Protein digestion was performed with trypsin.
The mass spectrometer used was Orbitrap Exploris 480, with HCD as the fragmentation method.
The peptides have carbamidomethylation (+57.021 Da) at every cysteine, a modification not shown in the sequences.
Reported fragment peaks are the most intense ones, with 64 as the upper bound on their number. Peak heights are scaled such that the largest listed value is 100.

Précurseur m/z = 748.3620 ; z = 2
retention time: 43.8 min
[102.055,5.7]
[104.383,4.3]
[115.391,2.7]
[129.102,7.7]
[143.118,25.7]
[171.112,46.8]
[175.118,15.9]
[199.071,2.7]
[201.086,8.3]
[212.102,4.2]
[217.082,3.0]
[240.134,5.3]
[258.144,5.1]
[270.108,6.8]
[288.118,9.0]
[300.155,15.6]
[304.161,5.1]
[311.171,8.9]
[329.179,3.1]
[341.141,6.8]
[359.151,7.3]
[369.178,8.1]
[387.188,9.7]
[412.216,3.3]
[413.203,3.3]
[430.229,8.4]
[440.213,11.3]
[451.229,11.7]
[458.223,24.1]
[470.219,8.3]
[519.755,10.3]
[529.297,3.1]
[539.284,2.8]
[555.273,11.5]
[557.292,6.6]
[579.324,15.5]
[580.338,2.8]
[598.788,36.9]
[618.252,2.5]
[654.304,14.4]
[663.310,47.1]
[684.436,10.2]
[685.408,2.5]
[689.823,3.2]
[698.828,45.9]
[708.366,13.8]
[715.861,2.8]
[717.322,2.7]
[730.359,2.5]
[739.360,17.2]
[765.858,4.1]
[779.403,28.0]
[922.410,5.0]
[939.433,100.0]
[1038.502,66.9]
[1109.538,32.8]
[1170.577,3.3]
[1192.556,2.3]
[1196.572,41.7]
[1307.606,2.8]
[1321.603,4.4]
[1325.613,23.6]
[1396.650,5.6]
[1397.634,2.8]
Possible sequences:
1) VAESAVCAEKFER (confident)
PTMs: only the fixed ones
Elemental formula: C63H102N18O22S
Monoisotopic mass: 1494.7137 Da
Bond coverage: 12 of 12
Protein match: L-fucose isomerase (fucI, A0AAQ0LR05)
Explained peaks: 102.06 -> imm E; 143.12 -> a2; 171.11 -> b2; 175.12 -> y1; 199.07 -> internal ES-H2O; 201.09 -> internal AE; 217.08 -> internal ES; 240.13 -> internal EK-H2O; 258.14 -> internal EK; 270.11 -> internal AES-H2O; 288.12 -> internal AES; 300.16 -> b3; 304.16 -> y2; 311.17 -> internal AEK-H2O; 329.18 -> internal AEK; 369.18 -> b4-H2O; 387.19 -> b4; 430.23 -> a5; 440.21 -> b5-H2O; 451.23 -> y3; 458.22 -> b5; 470.22 -> y7 2+; 519.76 -> y8 2+; 529.30 -> a6; 539.28 -> b6-H2O; 555.27 -> y9 2+; 557.29 -> b6; 579.32 -> y4; 598.79 -> y10 2+; 654.30 -> y11-H2O 2+; 663.31 -> y11 2+; 689.82 -> y12-H2O 2+; 698.83 -> y12 2+; 708.37 -> y5; 717.32 -> b7; 739.36 -> prec-H2O 2+; 779.40 -> y6; 922.41 -> y7-NH3; 939.43 -> y7; 1038.50 -> y8; 1109.54 -> y9; 1192.56 -> b11; 1196.57 -> y10; 1307.61 -> y11-H2O; 1321.60 -> b12; 1325.61 -> y11; 1396.65 -> y12